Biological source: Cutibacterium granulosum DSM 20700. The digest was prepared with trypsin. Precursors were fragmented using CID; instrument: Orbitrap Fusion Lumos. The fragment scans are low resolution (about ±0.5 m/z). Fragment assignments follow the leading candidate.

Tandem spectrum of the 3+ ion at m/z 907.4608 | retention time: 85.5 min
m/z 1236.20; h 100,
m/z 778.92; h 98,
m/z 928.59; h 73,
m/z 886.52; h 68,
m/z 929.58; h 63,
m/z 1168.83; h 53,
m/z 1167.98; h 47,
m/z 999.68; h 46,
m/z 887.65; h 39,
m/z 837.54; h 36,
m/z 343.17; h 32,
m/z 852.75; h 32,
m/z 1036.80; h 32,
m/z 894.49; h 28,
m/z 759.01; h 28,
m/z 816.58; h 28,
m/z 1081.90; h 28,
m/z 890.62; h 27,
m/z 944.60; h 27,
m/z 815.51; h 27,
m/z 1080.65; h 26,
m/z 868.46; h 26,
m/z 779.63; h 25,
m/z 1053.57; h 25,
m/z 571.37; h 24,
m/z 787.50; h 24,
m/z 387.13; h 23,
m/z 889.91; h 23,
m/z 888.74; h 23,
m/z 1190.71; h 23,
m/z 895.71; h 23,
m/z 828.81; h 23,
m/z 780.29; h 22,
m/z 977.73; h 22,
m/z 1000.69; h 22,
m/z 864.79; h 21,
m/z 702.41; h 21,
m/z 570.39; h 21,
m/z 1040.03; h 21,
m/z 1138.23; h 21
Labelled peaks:
ion	m/z
y8	894.49
b24^3	816.58
y5-H2O	571.37
y6-H2O	702.41
b8-H2O	886.52
b8-H2O iso1	887.65
Proposed sequence: HILVQVVDDVAGHTLASASSMEADVR
Match probability: 0.60
Lower-ranked matches: other, probability 0.40
Measured neutral mass: 2719.361 Da